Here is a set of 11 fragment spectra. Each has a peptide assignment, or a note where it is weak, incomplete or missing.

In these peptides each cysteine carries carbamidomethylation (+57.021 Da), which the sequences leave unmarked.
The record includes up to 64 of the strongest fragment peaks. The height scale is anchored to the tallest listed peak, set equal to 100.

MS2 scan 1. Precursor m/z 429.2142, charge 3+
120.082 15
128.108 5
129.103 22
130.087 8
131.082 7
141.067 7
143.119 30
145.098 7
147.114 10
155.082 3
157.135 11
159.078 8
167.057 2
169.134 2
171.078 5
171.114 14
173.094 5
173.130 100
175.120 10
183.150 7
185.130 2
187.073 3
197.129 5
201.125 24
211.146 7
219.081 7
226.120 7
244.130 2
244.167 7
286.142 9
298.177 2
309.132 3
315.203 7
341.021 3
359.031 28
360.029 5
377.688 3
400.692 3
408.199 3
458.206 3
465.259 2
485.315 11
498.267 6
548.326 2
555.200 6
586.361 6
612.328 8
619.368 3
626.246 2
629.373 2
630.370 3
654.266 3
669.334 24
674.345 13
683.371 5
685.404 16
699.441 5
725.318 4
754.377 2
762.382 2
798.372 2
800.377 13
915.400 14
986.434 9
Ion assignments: 147.114 [y1 +K] | 498.267 [y4 +HVS[Formyl]] | 669.334 [y6 +GN] | 800.377 [y7 +M] | 400.692 [y7++] | 915.400 [y8 +D] | 458.206 [y8++] | 986.434 [y9 +A] | 201.125 [b2 +SL] | 129.103 [y1-H2O] | 130.087 [y1-NH3] | 244.130 [y2-H2O] | 173.130 [a2] | 286.142 [internal-VAD] | 309.132 [internal-GNH] | 408.199 [internal-GNHV]
What it could be:
  SLVADMGNHVS[Formyl]K (90%)

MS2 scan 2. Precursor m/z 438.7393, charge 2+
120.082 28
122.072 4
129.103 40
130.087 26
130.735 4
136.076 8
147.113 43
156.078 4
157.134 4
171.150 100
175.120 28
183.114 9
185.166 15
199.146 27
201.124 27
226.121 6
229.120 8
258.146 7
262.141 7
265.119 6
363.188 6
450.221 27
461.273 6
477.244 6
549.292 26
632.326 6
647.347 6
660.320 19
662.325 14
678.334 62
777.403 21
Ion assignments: 147.113 [y1 +K] | 262.141 [y2 +S[Formyl]] | 363.188 [y3 +T] | 450.221 [y4 +S] | 549.292 [y5 +V] | 678.334 [y6 +E] | 777.403 [y7 +V] | 199.146 [b2 +VV] | 129.103 [y1-H2O] | 130.087 [y1-NH3] | 660.320 [y6-H2O] | 171.150 [a2] | 201.124 [internal-VE-CO] | 229.120 [internal-VE]
What it could be:
  VVEVSTS[Formyl]K (85%)

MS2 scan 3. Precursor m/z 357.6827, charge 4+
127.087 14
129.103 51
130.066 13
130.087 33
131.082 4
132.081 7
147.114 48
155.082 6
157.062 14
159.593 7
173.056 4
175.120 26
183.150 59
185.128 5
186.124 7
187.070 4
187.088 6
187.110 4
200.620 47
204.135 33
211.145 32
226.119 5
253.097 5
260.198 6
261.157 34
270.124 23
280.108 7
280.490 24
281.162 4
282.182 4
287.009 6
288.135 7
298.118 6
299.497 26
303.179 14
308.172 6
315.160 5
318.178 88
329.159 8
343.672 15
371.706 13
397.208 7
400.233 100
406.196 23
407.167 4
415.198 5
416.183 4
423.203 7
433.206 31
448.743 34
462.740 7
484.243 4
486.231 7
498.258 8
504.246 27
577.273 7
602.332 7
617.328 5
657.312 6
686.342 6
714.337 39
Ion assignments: 147.114 [y1 +K] | 204.135 [y2 +G] | 261.157 [y3 +G] | 131.082 [y3++] | 318.178 [y4 +G] | 159.593 [y4++] | 433.206 [y5 +N[Deamidated]] | 504.246 [y6 +A] | 617.328 [y7 +L] | 155.082 [b2 +GP] | 407.167 [b4 +DH] | 577.273 [b6 +GI] | 714.337 [b7 +H] | 406.196 [b8++ +P] | 462.740 [b9++ +L] | 498.258 [b10++ +A] | 129.103 [y1-H2O] | 130.087 [y1-NH3] | 186.124 [y2-H2O] | 187.110 [y2-NH3] | 416.183 [y5-NH3] | 127.087 [a2] | 686.342 [a7] | 282.182 [internal-PLA] | 308.172 [internal-HGI] | 397.208 [internal-PLAN[Deamidated]] | 423.203 [internal-DHGI] | 657.312 [internal-PDHGIH]
What it could be:
  GPDHGIHPLAN[Deamidated]GGGK (99%)

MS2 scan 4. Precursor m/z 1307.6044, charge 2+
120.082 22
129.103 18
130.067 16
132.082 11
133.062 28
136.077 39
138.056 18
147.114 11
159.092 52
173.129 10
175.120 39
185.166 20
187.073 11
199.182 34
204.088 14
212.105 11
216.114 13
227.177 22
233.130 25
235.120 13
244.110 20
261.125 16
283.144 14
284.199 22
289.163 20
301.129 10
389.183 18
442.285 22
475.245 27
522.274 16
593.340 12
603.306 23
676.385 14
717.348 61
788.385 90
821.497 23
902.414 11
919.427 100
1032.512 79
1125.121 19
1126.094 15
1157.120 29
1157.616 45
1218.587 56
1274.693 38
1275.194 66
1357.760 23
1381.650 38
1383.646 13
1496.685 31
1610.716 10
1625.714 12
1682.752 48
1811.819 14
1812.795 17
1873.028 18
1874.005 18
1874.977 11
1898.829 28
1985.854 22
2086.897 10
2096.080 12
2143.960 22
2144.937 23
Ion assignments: 175.120 [y1 +R] | 289.163 [y2 +N] | 475.245 [y3 +W] | 603.306 [y4 +Q] | 717.348 [y5 +N] | 788.385 [y6 +A] | 919.427 [y7 +M] | 1032.512 [y8 +L] | 1218.587 [y9 +W] | 1381.650 [y10 +Y] | 1496.685 [y11 +D] | 1625.714 [y12 +E] | 1682.752 [y13 +G] | 1898.829 [y15 +SE] | 1985.854 [y16 +S] | 2086.897 [y17 +T] | 227.177 [b2 +LI] | 284.199 [b3 +G] | 199.182 [a2] | 187.073 [internal-EG] | 216.114 [internal-GW-CO] | 244.110 [internal-GW] | 301.129 [internal-WN] | 136.077 [Y immonium] | 159.092 [W immonium]
What it could be:
  LIGWGTSSEGEDYWLMANQWNR with an M+1 precursor (99%)

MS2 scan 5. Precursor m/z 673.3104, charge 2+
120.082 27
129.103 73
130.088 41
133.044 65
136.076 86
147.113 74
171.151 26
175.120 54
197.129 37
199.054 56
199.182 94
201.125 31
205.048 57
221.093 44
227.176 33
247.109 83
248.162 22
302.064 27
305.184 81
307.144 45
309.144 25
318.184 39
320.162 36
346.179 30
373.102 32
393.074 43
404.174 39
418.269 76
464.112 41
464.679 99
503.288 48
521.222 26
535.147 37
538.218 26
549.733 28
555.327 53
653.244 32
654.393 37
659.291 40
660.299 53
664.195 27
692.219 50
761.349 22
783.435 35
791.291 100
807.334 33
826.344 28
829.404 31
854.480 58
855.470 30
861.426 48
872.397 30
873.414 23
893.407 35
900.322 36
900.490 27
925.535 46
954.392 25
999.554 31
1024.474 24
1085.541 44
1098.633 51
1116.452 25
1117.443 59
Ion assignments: none
What it could be: not identified

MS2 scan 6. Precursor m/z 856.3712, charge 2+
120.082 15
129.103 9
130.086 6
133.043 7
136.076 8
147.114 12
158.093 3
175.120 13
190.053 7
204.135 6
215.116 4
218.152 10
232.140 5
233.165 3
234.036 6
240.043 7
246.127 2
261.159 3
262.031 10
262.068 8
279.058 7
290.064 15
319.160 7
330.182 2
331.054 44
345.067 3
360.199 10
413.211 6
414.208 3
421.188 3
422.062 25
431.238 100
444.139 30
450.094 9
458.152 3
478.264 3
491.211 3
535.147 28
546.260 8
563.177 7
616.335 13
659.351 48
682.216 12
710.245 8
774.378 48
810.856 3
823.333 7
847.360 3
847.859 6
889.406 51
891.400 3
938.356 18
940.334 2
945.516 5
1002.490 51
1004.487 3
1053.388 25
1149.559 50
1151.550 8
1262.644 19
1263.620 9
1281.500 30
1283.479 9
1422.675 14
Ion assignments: 175.120 [y1 +R] | 232.140 [y2 +G] | 360.199 [y4 +GA] | 431.238 [y5 +A] | 546.260 [y6 +D] | 659.351 [y7 +L] | 330.182 [y7++] | 774.378 [y8 +D] | 938.356 [b7] | 1053.388 [b8 +D] | 1281.500 [b10 +LD] | 158.093 [y1-NH3] | 215.116 [y2-NH3] | 414.208 [y5-NH3] | 290.064 [b2-H2O] | 450.094 [b3-H2O] | 563.177 [b4-H2O] | 710.245 [b5-H2O] | 823.333 [b6-H2O] | 847.360 [precursor-H2O++] | 847.859 [precursor-NH3++] | 233.165 [internal-LF-CO] | 261.159 [internal-LF] | 120.082 [F immonium] | 133.043 [C(cam) immonium]
What it could be:
  M[Oxidation]CCLFIN[Ammonia-loss]DLDAGAGR (75%)

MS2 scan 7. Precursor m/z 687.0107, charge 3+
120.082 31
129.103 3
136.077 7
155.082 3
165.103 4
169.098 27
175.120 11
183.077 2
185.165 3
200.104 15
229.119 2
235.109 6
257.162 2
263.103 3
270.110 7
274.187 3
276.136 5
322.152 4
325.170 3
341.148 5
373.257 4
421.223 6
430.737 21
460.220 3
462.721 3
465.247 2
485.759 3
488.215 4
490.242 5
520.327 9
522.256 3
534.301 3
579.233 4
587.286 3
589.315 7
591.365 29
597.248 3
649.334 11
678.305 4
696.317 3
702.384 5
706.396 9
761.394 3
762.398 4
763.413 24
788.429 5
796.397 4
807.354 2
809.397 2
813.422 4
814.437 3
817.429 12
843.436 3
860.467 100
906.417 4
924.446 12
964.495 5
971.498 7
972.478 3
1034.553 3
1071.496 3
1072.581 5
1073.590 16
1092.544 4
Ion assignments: 175.120 [y1 +R] | 274.187 [y2 +V] | 373.257 [y3 +V] | 520.327 [y4 +F] | 591.365 [y5 +A] | 706.396 [y6 +D] | 763.413 [y7 +G] | 860.467 [y8 +P] | 430.737 [y8++] | 597.248 [b5] | 696.317 [b6 +V] | 809.397 [b7 +L] | 462.721 [b8++ +D] | 1071.496 [b9 +F] | 257.162 [y2-NH3] | 843.436 [y8-NH3] | 971.498 [y9-NH3] | 485.759 [y9-H2O++] | 579.233 [b5-H2O] | 678.305 [b6-H2O] | 906.417 [b8-H2O] | 155.082 [internal-PG] | 229.119 [internal-LD] | 235.109 [internal-DF-CO] | 263.103 [internal-DF] | 270.110 [internal-PGD] | 276.136 [internal-FQ] | 341.148 [internal-PGDA] | 488.215 [internal-DFQP] | 587.286 [internal-PGDAFV] | 120.082 [F immonium]
What it could be:
  VCPSH[Oxidation]VLDFQPGDAFVVR (40%)
  VCP[Oxidation]SHVLDFQPGDAFVVR (30%)

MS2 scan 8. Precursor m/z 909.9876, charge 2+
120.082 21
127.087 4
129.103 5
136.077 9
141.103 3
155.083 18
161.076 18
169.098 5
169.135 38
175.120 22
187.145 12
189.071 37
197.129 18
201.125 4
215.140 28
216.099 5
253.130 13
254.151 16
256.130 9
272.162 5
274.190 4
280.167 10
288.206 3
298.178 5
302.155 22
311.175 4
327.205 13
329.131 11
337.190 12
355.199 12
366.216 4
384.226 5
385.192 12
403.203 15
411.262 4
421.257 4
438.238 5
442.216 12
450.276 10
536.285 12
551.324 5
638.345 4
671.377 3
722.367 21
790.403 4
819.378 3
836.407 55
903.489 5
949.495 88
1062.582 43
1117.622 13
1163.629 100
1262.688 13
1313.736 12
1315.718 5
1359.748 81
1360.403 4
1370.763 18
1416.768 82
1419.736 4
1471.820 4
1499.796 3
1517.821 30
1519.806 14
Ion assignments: 175.120 [y1 +R] | 274.190 [y2 +V] | 421.257 [y3 +F] | 536.285 [y4 +S[Formyl]] | 722.367 [y5 +W] | 836.407 [y6 +N] | 949.495 [y7 +L] | 1062.582 [y8 +I] | 1163.629 [y9 +T] | 1262.688 [y10 +V] | 1359.748 [y11 +P] | 1416.768 [y12 +G] | 1517.821 [y13 +T] | 189.071 [b2 +GM] | 302.155 [b3 +L] | 403.203 [b4 +T] | 819.378 [y6-NH3] | 671.377 [y11-H2O++] | 1499.796 [y13-H2O] | 385.192 [b4-H2O] | 442.216 [b5-H2O] | 161.076 [a2] | 127.087 [internal-GP-CO] | 155.083 [internal-GP] | 169.135 [internal-PV-CO] | 187.145 [internal-LT-CO] | 197.129 [internal-PV] | 201.125 [internal-VT] | 215.140 [internal-LT] | 254.151 [internal-GPV] | 256.130 [internal-TGP] | 272.162 [internal-LTG] | 280.167 [internal-PVT-H2O] | 298.178 [internal-PVT] | 355.199 [internal-TGPV] | 411.262 [internal-PVTI] | 120.082 [F immonium]
What it could be:
  GMLTGPVTILNWS[Formyl]FVR (90%)

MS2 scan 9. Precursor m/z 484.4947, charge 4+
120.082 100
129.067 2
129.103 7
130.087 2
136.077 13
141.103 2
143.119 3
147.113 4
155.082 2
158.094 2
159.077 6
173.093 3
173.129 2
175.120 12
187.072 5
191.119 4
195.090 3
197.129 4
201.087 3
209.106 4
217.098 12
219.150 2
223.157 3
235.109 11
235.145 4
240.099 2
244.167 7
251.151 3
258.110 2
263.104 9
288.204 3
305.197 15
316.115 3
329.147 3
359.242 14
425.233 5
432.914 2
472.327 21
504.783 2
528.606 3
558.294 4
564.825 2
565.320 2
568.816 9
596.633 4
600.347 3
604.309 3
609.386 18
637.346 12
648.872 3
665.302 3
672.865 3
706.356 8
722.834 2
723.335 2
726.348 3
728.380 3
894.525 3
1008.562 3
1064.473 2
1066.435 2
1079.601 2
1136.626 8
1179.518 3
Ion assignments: 175.120 [y1 +R] | 288.204 [y2 +L] | 359.242 [y3 +A] | 472.327 [y4 +I] | 609.386 [y5 +H] | 305.197 [y5++] | 894.525 [y8 +S[Formyl]GI] | 1008.562 [y9 +N] | 504.783 [y9++] | 1079.601 [y10 +A] | 1136.626 [y11 +G] | 568.816 [y11++] | 637.346 [y12++ +H] | 425.233 [y12+++] | 672.865 [y13++ +A] | 558.294 [y16+++ +AEQ] | 596.633 [y17+++ +D] | 263.104 [b2 +FD] | 158.094 [y1-NH3] | 728.380 [y14-NH3++] | 235.109 [a2] | 129.067 [internal-GA] | 159.077 [internal-DA-CO] | 173.093 [internal-AE-CO] | 187.072 [internal-DA] | 195.090 [internal-HG] | 201.087 [internal-AE] | 209.106 [internal-AH] | 223.157 [internal-IH-CO] | 240.099 [internal-EQ-H2O] | 251.151 [internal-IH] | 258.110 [internal-EQ] | 316.115 [internal-DAE] | 329.147 [internal-AEQ] | 120.082 [F immonium]
What it could be:
  FDAEQAHGANS[Formyl]GIHIALR (85%)

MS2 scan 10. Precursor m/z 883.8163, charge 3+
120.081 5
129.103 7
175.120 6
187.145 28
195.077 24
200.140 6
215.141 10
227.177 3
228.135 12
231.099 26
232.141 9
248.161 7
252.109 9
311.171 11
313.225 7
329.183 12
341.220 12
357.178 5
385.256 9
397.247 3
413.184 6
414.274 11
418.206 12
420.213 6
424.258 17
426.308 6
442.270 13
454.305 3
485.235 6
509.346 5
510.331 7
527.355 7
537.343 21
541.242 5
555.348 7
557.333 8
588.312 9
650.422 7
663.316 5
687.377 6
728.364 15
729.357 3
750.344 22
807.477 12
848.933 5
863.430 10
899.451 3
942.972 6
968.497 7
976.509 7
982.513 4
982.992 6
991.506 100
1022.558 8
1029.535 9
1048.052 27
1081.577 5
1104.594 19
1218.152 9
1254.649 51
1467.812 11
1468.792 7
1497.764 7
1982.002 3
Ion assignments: 175.120 [y1 +R] | 232.141 [y2 +G] | 418.206 [y4 +GE] | 588.312 [y6 +AV] | 687.377 [y7 +V] | 1029.535 [y11] | 1254.649 [y13 +PQ] | 1497.764 [y15 +S[Formyl]K] | 848.933 [y17++ +AQ] | 899.451 [y18++ +T] | 942.972 [y19++ +S] | 1982.002 [y20 +P] | 991.506 [y20++] | 1048.052 [y21++ +L] | 1104.594 [y22++ +L] | 1218.152 [y25++ +GGI] | 215.141 [b2 +TL] | 329.183 [b4 +GG] | 442.270 [b5 +I] | 555.348 [b6 +L] | 982.513 [y20-H2O++] | 982.992 [y20-NH3++] | 311.171 [b4-H2O] | 424.258 [b5-H2O] | 537.343 [b6-H2O] | 650.422 [b7-H2O] | 1022.558 [b21-H2O++] | 187.145 [a2] | 414.274 [a5] | 527.355 [a6] | 227.177 [internal-IL] | 228.135 [internal-LGG] | 341.220 [internal-LGGI] | 357.178 [internal-PSTA] | 485.235 [internal-PSTAQ]
What it could be:
  TLGGILLPSTAQS[Formyl]KPQGGEVVAVGEGR (90%)

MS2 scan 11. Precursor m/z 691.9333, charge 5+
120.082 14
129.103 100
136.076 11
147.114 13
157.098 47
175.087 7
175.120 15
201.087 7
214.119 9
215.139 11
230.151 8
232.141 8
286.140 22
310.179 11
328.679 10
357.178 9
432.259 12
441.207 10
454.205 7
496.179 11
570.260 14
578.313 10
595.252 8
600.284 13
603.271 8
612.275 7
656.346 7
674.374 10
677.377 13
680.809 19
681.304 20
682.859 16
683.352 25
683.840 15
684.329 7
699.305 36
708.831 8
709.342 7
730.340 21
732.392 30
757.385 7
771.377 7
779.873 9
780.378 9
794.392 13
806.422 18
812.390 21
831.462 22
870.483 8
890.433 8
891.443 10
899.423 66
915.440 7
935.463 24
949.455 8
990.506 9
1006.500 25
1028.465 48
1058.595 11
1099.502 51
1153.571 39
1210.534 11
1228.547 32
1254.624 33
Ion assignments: 175.120 [y1 +R] | 432.259 [y4 +GSI] | 656.346 [y6 +SH] | 328.679 [y6++] | 771.377 [y7 +D] | 612.275 [y11++] | 680.809 [y12++ +H] | 454.205 [y12+++] | 730.340 [y13++ +V] | 779.873 [y14++ +V] | 496.179 [b4] | 595.252 [b5 +V] | 600.284 [b16+++] | 949.455 [b17++ +V] | 890.433 [y8-H2O] | 603.271 [y11-H2O++] | 120.082 [F immonium] | 780.378 [y14++ M+1]
What it could be:
  S[Formyl]ENHVFADAIGHHIQNVVVHEGEHDSHGSIR (30%)
  [Formyl]-SENHVFADAIGHHIQNVVVHEGEHDSHGSIR (5%)

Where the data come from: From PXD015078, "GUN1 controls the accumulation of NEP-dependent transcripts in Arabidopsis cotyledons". Species: Arabidopsis thaliana. Cleaved with trypsin. The peptides were measured on Q Exactive.